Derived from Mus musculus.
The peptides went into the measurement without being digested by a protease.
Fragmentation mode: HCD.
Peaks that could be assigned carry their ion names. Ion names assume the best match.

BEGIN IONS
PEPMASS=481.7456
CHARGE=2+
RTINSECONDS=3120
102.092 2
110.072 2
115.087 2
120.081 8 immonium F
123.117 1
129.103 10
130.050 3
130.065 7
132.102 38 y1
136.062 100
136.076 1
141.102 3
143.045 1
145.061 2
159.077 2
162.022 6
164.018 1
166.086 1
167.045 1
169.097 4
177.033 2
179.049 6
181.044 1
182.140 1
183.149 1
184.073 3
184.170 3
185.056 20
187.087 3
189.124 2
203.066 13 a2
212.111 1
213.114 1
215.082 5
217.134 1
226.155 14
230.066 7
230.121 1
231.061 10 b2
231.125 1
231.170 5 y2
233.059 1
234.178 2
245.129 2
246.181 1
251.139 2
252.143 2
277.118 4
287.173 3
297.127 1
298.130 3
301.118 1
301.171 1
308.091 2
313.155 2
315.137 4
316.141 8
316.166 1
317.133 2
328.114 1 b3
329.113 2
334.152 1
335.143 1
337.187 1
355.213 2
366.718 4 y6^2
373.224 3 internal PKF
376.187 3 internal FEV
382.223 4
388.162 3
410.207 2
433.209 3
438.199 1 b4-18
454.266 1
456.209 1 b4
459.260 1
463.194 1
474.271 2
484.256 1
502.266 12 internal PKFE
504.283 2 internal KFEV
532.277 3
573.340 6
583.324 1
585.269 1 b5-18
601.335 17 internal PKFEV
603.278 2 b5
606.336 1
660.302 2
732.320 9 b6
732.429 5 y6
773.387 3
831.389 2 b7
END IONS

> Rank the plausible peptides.
  DDPKFEVI (0.99)

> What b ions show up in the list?
b2, b3, b4, b5, b6 and b7.

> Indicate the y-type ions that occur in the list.
y1, y2 and y6.

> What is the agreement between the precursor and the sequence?
By calculation the m/z is 481.7451, which means an error of +1.0 ppm.

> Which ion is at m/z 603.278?
m/z 603.278 = b5; the first 5 residues (DDPKF), charge 1+.